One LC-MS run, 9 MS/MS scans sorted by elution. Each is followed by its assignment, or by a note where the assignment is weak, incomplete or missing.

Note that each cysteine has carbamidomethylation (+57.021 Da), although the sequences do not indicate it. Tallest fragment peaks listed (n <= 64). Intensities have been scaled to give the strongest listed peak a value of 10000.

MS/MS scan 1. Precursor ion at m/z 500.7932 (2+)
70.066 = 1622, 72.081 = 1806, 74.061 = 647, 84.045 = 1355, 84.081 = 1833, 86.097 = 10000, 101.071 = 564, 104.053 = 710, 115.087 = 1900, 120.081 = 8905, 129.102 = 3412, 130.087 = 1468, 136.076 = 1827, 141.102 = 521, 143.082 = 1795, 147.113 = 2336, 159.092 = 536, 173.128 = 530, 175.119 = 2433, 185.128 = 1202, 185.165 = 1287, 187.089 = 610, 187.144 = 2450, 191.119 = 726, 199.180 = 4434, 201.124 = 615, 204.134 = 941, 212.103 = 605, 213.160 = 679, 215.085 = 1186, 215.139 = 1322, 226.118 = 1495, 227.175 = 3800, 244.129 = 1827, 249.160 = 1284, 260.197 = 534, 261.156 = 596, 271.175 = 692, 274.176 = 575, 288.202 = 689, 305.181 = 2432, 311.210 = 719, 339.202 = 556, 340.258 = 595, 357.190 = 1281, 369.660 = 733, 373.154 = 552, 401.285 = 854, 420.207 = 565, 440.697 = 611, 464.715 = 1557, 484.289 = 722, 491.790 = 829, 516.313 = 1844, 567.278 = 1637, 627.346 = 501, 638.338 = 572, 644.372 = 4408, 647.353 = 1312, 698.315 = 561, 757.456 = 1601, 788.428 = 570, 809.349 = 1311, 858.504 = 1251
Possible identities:
1. AATLQDIIR: high, 99%
Explained intensity: 35%
Cleavages seen: 7 of 8
Observed mass: 999.572 Da
What each peak is: 74.061 [immonium T] | 84.045 [immonium Q-NH3] | 86.097 [immonium L/I] | 101.071 [immonium Q] | 115.087 [a2] | 143.082 [b2] | 175.119 [y1] | 226.118 [b3-H2O] | 244.129 [b3] | 271.175 [y2-NH3] | 288.202 [y2] | 339.202 [b4-H2O] | 401.285 [y3] | 491.790 [precursor-H2O++] | 516.313 [y4] | 627.346 [y5-NH3] | 644.372 [y5] | 757.456 [y6] | 858.504 [y7]

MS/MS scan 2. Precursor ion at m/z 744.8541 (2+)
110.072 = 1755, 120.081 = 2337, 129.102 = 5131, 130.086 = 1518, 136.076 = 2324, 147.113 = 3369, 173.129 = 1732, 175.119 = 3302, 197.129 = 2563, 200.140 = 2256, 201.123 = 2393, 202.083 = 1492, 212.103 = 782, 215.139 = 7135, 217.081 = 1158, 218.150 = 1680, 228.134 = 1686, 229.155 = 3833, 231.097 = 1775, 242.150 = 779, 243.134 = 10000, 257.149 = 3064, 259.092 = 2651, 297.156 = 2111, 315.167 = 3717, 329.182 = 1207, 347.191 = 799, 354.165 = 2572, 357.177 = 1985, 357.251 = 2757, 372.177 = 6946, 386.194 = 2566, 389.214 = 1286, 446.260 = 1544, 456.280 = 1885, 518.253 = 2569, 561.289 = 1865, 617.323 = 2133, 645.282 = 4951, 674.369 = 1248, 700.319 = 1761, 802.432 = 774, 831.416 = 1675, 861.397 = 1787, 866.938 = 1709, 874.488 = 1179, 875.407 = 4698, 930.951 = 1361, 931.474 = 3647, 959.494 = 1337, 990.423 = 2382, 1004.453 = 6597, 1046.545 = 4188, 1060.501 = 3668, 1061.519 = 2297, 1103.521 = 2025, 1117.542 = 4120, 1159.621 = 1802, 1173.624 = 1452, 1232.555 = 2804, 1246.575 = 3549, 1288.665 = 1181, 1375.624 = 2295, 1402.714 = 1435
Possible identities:
1. IEELEEEVEAE[+14.0157]R: fairly high, 85%
Explained intensity: 34%
Cleavages seen: 9 of 11
Protein: Myosin heavy chain, muscle (PSYICH_LOCUS1747, A0A9P0CBR1)
Protein positions: 1112-1123
Observed mass: 1487.694 Da
What each peak is: 175.119 [y1] | 215.139 [a2] | 243.134 [b2] | 354.165 [b3-H2O] | 372.177 [b3] | 389.214 [y3] | 518.253 [y4] | 617.323 [y5] | 875.407 [y7] | 1004.453 [y8] | 1117.542 [y9] | 1246.575 [y10] | 1375.624 [y11]

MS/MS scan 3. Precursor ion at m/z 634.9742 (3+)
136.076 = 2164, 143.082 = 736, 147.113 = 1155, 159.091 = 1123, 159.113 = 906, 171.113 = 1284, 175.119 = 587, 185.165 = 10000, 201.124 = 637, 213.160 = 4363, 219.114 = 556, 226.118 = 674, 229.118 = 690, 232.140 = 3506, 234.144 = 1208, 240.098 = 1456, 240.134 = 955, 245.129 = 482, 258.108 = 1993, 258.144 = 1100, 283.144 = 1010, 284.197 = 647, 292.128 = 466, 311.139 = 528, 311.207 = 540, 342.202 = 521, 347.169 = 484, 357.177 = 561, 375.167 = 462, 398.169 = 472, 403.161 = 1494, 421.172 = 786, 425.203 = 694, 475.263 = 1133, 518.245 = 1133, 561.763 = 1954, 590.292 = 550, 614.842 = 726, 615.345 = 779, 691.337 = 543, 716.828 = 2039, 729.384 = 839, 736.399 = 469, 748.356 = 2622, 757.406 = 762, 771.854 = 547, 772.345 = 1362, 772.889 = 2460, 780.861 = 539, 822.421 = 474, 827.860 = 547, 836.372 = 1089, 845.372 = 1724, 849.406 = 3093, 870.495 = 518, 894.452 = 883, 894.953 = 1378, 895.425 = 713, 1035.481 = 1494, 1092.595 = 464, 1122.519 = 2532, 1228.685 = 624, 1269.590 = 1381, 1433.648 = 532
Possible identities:
1. LVEQYFSWTGTDKDGR with an M+1 precursor: high, 99%
Explained intensity: 72%
Cleavages seen: 14 of 15
Protein: Elongation factor 1-gamma (PSYICH_LOCUS10838, A0A9P0D676)
Protein positions: 404-419
Observed mass: 1901.901 Da (M+1 peak)
What each peak is: 136.076 [immonium Y] | 159.091 [immonium W] | 175.119 [y1] | 185.165 [a2] | 201.124 [int(VE-CO)] | 213.160 [b2] | 229.118 [int(VE)] | 232.140 [y2] | 240.098 [int(EQ-H2O)] | 258.108 [int(EQ)] | 283.144 [int(YF-CO)] | 292.128 [int(QY)] | 311.139 [int(YF)] | 342.202 [b3] | 347.169 [y3] | 357.177 [int(VEQ)] | 375.167 [int(SWT)] | 398.169 [int(YFS)] | 403.161 [int(EQY-H2O)] | 421.172 [int(EQY)] | 425.203 [y8++] | 475.263 [y4] | 518.245 [y9++] | 561.763 [y10++] | 590.292 [y5] | 691.337 [y6] | 716.828 [y12++] | 748.356 [y7] | 771.854 [y13-H2O++] | 772.345 [y13-NH3++] | 780.861 [y13++] | 836.372 [y14-H2O++] | 845.372 [y14++] | 849.406 [y8] | 1035.481 [y9] | 1122.519 [y10] | 1269.590 [y11]

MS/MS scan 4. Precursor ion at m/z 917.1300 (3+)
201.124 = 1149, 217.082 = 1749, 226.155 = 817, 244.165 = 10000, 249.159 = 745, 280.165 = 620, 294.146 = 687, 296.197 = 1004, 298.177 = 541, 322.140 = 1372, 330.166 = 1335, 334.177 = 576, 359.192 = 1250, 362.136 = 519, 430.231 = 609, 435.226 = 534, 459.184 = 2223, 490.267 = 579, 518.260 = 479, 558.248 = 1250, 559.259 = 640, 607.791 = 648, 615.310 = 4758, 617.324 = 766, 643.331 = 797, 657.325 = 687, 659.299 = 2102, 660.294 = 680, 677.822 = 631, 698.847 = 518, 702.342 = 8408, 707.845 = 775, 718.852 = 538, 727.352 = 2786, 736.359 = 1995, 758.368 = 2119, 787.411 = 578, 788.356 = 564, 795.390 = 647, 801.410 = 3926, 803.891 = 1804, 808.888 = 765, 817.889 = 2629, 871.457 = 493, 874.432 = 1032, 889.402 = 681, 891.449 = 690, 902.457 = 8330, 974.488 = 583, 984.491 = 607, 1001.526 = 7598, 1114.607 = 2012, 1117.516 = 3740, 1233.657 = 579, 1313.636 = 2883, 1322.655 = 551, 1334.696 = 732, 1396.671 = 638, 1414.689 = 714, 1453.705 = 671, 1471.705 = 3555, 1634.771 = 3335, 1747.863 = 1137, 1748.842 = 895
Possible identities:
1. SEIYTTGHIDPVTGYIVTVSGQADPK with an M+1 precursor: high, 99%
Explained intensity: 80%
Cleavages seen: 17 of 25
Protein: Moesin/ezrin/radixin homolog 1 (PSYICH_LOCUS12471, A0A9P0D1A4)
Protein positions: 2085-2110
Observed mass: 2748.368 Da (M+1 peak)
What each peak is: 201.124 [int(VT)] | 217.082 [b2] | 226.155 [y2-H2O] | 244.165 [y2] | 280.165 [int(PVT-H2O)] | 298.177 [int(PVT)] | 322.140 [int(TGY)] | 330.166 [b3] | 334.177 [int(GYI)] | 359.192 [y3] | 430.231 [y4] | 435.226 [int(TGYI)] | 518.260 [int(PVTGY)] | 559.259 [b10++] | 607.791 [b11++] | 615.310 [y6] | 657.325 [b12++] | 698.847 [b13-H2O++] | 702.342 [y7] | 707.845 [b13++] | 727.352 [b14-H2O++] | 736.359 [b14++] | 801.410 [y8] | 808.888 [b15-H2O++] | 817.889 [b15++] | 874.432 [b16++] | 889.402 [b8] | 902.457 [y9] | 974.488 [b18++] | 1001.526 [y10] | 1114.607 [y11] | 1117.516 [b10] | 1313.636 [b12] | 1322.655 [y25-NH3++] | 1334.696 [y13] | 1396.671 [b13-H2O] | 1414.689 [b13] | 1453.705 [b14-H2O] | 1471.705 [b14] | 1634.771 [b15] | 1747.863 [b16]

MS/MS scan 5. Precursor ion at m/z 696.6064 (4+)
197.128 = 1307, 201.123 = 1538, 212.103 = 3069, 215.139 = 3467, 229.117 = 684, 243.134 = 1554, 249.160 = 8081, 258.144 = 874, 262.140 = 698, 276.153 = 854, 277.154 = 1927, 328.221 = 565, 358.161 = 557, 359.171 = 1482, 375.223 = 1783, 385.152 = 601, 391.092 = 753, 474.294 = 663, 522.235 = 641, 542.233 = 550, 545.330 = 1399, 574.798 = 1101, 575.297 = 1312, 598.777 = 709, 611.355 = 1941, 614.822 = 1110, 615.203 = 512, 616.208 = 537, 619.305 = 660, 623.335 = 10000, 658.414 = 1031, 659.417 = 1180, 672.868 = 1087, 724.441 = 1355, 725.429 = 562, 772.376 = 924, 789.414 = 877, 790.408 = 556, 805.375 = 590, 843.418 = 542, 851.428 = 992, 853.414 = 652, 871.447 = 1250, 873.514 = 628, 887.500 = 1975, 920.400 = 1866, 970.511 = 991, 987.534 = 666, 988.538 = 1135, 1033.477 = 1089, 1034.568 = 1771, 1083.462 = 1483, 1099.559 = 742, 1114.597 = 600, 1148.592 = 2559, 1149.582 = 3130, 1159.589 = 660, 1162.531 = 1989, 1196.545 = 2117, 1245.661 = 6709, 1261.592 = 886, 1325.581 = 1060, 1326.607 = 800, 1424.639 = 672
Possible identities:
1. IYGDFKELDDIEVPNFYIHVVEK with an M+1 precursor: high, 99%
Explained intensity: 64%
Cleavages seen: 13 of 22
Protein: Glycine N-methyltransferase (PSYICH_LOCUS432, A0A9P0CHV2)
Protein positions: 273-295
Observed mass: 2782.396 Da (M+1 peak)
What each peak is: 197.128 [int(VP)] | 201.123 [int(LD-CO)] | 212.103 [int(PN)] | 215.139 [int(EL-CO)] | 229.117 [int(LD)] | 243.134 [int(EL)] | 249.160 [a2] | 258.144 [y2-H2O] | 276.153 [y2] | 277.154 [b2] | 358.161 [int(ELD)] | 359.171 [int(PNF)] | 375.223 [y3] | 474.294 [y4] | 522.235 [int(PNFY)] | 598.777 [b10++] | 611.355 [y5] | 614.822 [y10-NH3++] | 623.335 [y10++] | 672.868 [y11++] | 724.441 [y6] | 772.376 [int(PNFYIH)] | 853.414 [b7] | 887.500 [y7] | 1034.568 [y8] | 1148.592 [y9] | 1196.545 [b10] | 1245.661 [y10]

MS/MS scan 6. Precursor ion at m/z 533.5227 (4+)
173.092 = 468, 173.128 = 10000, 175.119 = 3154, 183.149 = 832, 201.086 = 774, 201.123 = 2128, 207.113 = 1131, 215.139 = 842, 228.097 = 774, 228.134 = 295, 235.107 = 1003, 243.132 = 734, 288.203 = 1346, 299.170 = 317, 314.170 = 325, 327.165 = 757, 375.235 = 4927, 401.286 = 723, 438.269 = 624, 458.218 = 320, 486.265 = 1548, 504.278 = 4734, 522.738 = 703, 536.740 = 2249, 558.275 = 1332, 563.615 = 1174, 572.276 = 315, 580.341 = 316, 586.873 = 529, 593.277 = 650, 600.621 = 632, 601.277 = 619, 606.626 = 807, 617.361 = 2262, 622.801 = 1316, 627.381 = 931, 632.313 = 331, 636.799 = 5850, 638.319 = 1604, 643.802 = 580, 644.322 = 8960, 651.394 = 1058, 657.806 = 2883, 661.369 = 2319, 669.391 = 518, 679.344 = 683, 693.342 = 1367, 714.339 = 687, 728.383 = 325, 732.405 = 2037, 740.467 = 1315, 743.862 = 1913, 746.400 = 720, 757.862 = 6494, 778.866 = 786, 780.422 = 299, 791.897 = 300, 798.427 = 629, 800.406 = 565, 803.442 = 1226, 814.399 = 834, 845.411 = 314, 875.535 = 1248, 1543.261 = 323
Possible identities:
1. SILEANLHQVEIELESIR plus a calcium ion in place of two protons (+37.947 Da), site not determined: fairly high, 90%
Protein: Paramyosin (PSYICH_LOCUS13448, A0A9P0GES1)
Protein positions: 255-272
Observed mass: 2130.062 Da
What each peak is: 173.128 [a2] | 175.119 [y1] | 201.123 [b2] | 215.139 [int(EI-CO)] | 228.134 [int(NL)] | 243.132 [int(EI)] | 288.203 [y2] | 299.170 [int(ANL)] | 375.235 [y3] | 486.265 [y4-H2O] | 504.278 [y4] | 522.738 [b9++] | 572.276 [b10++] | 606.626 [y15+++] | 617.361 [y5] | 636.799 [b11++] | 644.322 [y16+++] | 693.342 [b12++] | 746.400 [y6] | 757.862 [b13++] | 814.399 [b14++]

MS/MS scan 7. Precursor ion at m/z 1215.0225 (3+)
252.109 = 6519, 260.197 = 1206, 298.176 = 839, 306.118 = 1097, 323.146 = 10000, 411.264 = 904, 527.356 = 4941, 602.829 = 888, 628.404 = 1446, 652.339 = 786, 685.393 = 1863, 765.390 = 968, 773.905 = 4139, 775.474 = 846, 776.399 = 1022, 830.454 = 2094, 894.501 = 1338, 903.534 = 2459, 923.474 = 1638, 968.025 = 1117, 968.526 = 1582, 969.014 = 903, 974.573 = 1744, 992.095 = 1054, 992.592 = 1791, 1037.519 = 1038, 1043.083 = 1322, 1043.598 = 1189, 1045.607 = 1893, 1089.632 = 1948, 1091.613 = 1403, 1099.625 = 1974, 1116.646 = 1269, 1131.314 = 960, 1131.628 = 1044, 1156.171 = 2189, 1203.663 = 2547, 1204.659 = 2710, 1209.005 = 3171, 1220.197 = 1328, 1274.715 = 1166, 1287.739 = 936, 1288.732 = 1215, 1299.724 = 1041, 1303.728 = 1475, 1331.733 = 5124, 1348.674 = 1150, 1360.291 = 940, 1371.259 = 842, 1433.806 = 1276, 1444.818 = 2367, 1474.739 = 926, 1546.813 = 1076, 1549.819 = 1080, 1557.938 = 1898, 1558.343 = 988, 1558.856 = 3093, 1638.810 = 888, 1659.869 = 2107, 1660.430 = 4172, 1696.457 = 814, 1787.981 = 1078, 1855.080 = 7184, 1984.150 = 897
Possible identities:
1. NHAPIKDFPAIVNEIKPSILIGASAAAGAFTPAVLK with an M+1 precursor: high, 99%
Explained intensity: 80%
Cleavages seen: 22 of 35
Protein: Malic enzyme (PSYICH_LOCUS2611, A0A9P0CCI7)
Protein positions: 394-429
Observed mass: 3642.046 Da (M+1 peak)
What each peak is: 252.109 [b2] | 260.197 [y2] | 298.176 [int(PSI)] | 306.118 [b3-NH3] | 323.146 [b3] | 411.264 [int(PSIL)] | 527.356 [y5] | 602.829 [b11++] | 628.404 [y6] | 765.390 [b14-NH3++] | 773.905 [b14++] | 775.474 [y7] | 776.399 [b7] | 830.454 [b15++] | 894.501 [b16++] | 903.534 [y9] | 923.474 [b8] | 974.573 [y10] | 992.095 [y21++] | 992.592 [y21++ 13C] | 1043.083 [b19++] | 1045.607 [y11] | 1099.625 [b20++] | 1116.646 [y12] | 1156.171 [b21++] | 1203.663 [y13] | 1204.659 [b11] | 1209.005 [precursor-NH3+++] | 1220.197 [b23++] | 1274.715 [y14] | 1303.728 [b12] | 1331.733 [y15] | 1360.291 [y28++] | 1433.806 [y29++] | 1444.818 [y16] | 1546.813 [b14] | 1549.819 [b31-NH3++] | 1558.343 [b31++] | 1558.856 [b31++ 13C] | 1659.869 [b15] | 1660.430 [y33++] | 1787.981 [b16] | 1855.080 [y20]

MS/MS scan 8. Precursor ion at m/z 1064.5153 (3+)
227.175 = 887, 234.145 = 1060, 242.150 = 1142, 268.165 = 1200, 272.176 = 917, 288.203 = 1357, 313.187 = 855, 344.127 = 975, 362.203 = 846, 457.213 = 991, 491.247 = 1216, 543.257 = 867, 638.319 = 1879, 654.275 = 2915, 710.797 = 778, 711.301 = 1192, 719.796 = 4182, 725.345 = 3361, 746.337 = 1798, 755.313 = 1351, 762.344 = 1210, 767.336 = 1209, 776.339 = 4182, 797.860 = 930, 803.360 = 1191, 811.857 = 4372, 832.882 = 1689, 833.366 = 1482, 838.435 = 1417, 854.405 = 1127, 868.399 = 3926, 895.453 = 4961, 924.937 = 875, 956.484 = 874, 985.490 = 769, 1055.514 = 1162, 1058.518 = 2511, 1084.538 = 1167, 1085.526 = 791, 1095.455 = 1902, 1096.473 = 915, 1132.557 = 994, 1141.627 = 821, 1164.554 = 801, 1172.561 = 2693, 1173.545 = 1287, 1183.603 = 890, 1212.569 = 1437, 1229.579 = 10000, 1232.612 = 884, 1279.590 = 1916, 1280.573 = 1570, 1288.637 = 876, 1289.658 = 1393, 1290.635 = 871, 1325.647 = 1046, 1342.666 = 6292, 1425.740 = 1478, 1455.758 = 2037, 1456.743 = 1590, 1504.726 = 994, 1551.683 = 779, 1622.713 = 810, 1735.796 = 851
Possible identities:
1. IAPFSGPGHWNDPDMLIIGNYGLSFEQSK with an M+1 precursor: high, 99%
Explained intensity: 55%
Cleavages seen: 16 of 28
Protein: Alpha-galactosidase (PSYICH_LOCUS485, A0A9P0G5B0)
Protein positions: 244-272
Observed mass: 3190.524 Da (M+1 peak)
What each peak is: 227.175 [int(LI)] | 234.145 [y2] | 344.127 [int(PDM)] | 362.203 [y3] | 457.213 [int(PDML)] | 491.247 [y4] | 543.257 [int(PFSGPG)] | 638.319 [y5] | 725.345 [y6] | 746.337 [b14++] | 811.857 [b15++] | 838.435 [y7] | 868.399 [b16++] | 895.453 [y8] | 924.937 [b17++] | 956.484 [y17++] | 1058.518 [y9] | 1164.554 [b11] | 1172.561 [y10] | 1212.569 [y11-NH3] | 1229.579 [y11] | 1279.590 [b12] | 1325.647 [y12-NH3] | 1342.666 [y12] | 1455.758 [y13] | 1622.713 [b15] | 1735.796 [b16]

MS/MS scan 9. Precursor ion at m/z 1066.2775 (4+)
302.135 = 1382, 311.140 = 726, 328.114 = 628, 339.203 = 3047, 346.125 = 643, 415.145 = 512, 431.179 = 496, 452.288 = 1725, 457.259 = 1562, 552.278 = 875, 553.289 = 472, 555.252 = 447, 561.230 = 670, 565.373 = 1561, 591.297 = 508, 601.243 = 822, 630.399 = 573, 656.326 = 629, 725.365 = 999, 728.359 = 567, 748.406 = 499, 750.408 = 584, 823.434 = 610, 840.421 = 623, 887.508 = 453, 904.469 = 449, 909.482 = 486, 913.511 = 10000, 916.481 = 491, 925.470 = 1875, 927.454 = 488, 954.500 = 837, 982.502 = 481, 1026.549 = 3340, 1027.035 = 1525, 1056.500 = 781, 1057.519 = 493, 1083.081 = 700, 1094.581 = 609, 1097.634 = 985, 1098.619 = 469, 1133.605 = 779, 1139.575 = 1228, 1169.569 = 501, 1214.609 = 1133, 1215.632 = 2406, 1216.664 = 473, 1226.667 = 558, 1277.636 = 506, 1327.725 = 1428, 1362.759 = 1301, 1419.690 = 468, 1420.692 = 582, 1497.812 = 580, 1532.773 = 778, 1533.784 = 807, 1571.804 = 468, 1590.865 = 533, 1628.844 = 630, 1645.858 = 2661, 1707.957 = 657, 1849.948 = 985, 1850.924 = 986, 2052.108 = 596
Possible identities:
1. SVDETSPIN[+0.9840]QISESINHFVEALPDILNQLEQAHSEDIK with an M+1 precursor: very low, 20%
2. SVDETSPINQISESINHFVEALPDILNQLEQAHSEDIK with an M+2 precursor: very low, 15%
3. SVDETSPINQISESIN[+0.9840]HFVEALPDILNQLEQAHSEDIK with an M+1 precursor: very low, 15%
The 1 Da shift has two readings: isotope or deamidation.
Observed mass: 4261.081 Da (M+1 peak)
What each peak is, taking the likeliest candidate: 302.135 [b3] | 431.179 [b4] | 591.297 [y5] | 601.243 [b6-H2O] | 728.359 [y6] | 916.481 [y16-H2O++] | 925.470 [y16++] | 927.454 [y8] | 1056.500 [y9] | 1169.569 [y10] | 1277.636 [y34+++] | 1849.948 [y16]

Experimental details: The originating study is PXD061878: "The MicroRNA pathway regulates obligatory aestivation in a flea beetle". Species of origin: Psylliodes chrysocephalus. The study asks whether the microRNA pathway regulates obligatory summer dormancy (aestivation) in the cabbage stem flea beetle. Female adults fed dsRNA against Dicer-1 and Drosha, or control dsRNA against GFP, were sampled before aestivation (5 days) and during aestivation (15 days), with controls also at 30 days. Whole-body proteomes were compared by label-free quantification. Recorded for this sample: material: whole body, adult females (pool of 4). Protein digestion was performed with trypsin. Instrument = Q Exactive; fragmentation = HCD.